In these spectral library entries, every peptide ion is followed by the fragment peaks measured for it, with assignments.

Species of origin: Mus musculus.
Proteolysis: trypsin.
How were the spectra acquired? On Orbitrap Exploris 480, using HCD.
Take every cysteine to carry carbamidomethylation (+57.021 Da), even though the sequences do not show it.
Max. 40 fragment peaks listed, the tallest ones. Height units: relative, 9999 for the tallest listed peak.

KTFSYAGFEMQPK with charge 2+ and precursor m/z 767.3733
129.102 / 5662 <y1-H2O+>
136.076 / 886 <immonium Y>
147.112 / 929 <y1+>
201.087 / 1689
201.123 / 3407
226.155 / 734 <y2-H2O+>
229.118 / 5379
230.150 / 779 <b2+>
244.166 / 4813 <y2+>
259.092 / 907
312.119 / 1000
330.129 / 1351
356.148 / 767
358.163 / 1876
375.224 / 943
429.196 / 1495
488.755 / 1374
602.279 / 1152
701.353 / 799
724.447 / 2680
750.411 / 1187
758.371 / 1121 <precursor-H2O++>
758.865 / 1280 <precursor-NH3++>
759.354 / 880
830.391 / 747
836.399 / 1693 <y7+>
907.437 / 2042 <y8+>
976.499 / 9999
1031.472 / 853
1034.496 / 1057
1070.492 / 1129 <y9+>
1105.540 / 1606
1157.521 / 1816
1159.514 / 738
1176.570 / 1731
1290.584 / 1294 <b11+>
1304.600 / 2275 <y11+>
1305.612 / 3267 <y11+ isotope>
1405.652 / 1588 <y12+>
1406.649 / 1756 <y12+ isotope>
Probability: 99%